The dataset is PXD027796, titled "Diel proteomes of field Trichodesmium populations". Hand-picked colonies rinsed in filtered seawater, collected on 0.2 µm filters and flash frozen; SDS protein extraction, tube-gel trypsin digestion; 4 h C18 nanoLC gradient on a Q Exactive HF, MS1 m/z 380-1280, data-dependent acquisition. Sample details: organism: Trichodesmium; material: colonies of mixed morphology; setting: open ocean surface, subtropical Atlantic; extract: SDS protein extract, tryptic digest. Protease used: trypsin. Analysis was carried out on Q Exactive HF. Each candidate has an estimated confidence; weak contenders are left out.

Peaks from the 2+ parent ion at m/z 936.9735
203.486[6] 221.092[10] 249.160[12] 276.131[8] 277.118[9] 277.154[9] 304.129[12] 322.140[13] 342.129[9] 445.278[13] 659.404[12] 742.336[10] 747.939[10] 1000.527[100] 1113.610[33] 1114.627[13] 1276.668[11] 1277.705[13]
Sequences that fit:
#1 YGTFQYLPEDTLNAIK, probability 90%
Modifications: none | Theoretical neutral mass: 1871.9305 Da | Explained intensity: 80% | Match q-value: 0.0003 | Measured neutral mass: 1871.932 Da | Order not fixed by the main ion series: Y1-G2, F4-Q5, P8-D10, T11-L12, N13-K16
What each peak is:
203.486[6][none] 221.092[10][b2] 249.160[12][internal YL-CO] 276.131[8][internal FQ] 277.118[9][none] 277.154[9][internal YL] 304.129[12][b3-H2O] 322.140[13][b3] 342.129[9][internal PED] 445.278[13][y4] 659.404[12][y6] 742.336[10][none] 747.939[10][none] 1000.527[100][y9] 1113.610[33][y10] 1114.627[13][none] 1276.668[11][y11] 1277.705[13][none]